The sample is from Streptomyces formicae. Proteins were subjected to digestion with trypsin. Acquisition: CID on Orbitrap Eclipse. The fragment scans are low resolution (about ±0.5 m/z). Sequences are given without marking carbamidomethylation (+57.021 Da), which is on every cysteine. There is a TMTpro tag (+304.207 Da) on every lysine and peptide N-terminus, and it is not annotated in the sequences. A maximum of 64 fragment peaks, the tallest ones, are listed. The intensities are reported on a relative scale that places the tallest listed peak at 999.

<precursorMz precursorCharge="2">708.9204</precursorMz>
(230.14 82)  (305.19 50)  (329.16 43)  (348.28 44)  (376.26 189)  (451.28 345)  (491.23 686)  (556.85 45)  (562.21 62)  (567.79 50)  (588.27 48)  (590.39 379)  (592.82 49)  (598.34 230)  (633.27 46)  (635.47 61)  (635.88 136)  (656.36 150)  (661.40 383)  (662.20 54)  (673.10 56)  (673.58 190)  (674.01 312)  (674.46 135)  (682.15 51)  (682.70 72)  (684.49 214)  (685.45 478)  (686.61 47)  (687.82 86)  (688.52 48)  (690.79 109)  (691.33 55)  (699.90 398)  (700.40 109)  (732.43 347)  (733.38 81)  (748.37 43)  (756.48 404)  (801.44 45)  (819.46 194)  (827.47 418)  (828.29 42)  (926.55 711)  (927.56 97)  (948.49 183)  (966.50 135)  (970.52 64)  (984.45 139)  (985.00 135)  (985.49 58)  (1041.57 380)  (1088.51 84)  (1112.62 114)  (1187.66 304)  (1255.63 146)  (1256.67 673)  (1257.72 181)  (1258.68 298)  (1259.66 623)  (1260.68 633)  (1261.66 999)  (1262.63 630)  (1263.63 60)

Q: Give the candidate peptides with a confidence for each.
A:
1) ADVAASFK: 99%

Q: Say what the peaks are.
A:
a1: 348.28
b1: 376.26
y1: 451.28
b2: 491.23
a3: 562.21
b3: 590.39
y2: 598.34
b4: 661.40
y3: 685.45
y3 iso1: 686.61
precursor-H2O^2: 699.90
b5: 732.43
b5 iso1: 733.38
y4: 756.48
b6-H2O: 801.44
b6: 819.46
y5: 827.47
y5 iso1: 828.29
y6: 926.55
y6 iso1: 927.56
b7-H2O: 948.49
b7: 966.50
y7: 1041.57